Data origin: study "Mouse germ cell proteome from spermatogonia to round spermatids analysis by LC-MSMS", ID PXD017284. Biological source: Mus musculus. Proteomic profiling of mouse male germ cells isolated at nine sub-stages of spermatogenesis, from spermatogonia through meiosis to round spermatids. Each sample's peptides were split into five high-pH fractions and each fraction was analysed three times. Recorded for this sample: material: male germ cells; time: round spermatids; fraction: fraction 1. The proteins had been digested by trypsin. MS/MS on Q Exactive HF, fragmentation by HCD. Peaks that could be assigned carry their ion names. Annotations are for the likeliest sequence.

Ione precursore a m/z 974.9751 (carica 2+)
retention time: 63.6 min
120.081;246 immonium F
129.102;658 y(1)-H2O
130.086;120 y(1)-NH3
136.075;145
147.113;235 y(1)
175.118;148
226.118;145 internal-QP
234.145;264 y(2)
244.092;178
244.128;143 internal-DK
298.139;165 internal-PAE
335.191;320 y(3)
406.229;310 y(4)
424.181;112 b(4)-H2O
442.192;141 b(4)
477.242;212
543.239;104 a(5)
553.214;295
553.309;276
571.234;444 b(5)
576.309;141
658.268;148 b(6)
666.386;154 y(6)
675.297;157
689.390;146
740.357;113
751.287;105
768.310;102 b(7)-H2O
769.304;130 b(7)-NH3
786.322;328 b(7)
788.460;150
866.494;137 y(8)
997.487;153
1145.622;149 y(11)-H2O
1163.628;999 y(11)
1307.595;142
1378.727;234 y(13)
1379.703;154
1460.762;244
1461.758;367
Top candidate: [Gln->pyro-Glu]-QSDKESQPAESLLFATSK, 99%
Molecular formula: C84H133N21O32
Matched intensity: 65%
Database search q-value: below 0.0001
Protein: Spermatogenesis-associated protein 33 (Spata33, Q8C624)
Taxon: Mus musculus
Neutral mass: 1947.936 Da